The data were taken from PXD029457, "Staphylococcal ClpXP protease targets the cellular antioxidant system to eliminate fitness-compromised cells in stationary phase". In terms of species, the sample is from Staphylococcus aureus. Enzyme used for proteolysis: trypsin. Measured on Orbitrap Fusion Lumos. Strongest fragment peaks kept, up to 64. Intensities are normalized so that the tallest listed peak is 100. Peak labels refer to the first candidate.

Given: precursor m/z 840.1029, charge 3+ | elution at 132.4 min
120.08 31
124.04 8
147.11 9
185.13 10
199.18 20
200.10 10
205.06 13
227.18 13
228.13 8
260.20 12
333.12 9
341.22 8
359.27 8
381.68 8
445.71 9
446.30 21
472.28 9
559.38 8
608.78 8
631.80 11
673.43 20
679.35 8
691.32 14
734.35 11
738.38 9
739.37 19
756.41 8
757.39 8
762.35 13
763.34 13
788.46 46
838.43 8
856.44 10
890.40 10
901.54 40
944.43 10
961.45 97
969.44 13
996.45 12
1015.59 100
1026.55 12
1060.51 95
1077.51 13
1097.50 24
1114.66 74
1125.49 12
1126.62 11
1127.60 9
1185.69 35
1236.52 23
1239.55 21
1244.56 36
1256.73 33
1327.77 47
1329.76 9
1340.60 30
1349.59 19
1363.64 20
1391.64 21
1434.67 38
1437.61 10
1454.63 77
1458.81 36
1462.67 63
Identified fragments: y1+ at 147.11, int AL at 185.13, int AQ at 200.10, b2+ at 205.06, int NI at 228.13, y2+ at 260.20, b3+ at 333.12, y3+ at 359.27, y4+ at 446.30, y5+ at 559.38, y6+ at 673.43, b7+ at 691.32, a8+ at 734.35, b8+ at 762.35, y7+ at 788.46, b9+ at 890.40, y8+ at 901.54, b10-NH3+ at 944.43, b10+ at 961.45, y9+ at 1015.59, b11+ at 1060.51, y10+ at 1114.66, y11+ at 1185.69, b13-H2O+ at 1244.56, y12+ at 1256.73, y13+ at 1327.77, y14+ at 1458.81
Possible identities: {"GM[Oxidation]QSSALAQAVMAAAVNIDNLSVIK": 0.99}
Formula: C106H184N30O36S2 | Theoretical neutral mass: 2517.2931 Da | Share of listed intensity explained: 56% | Bonds covered: 20 of 24 | Order taken from the database: G1-M2, S4-L7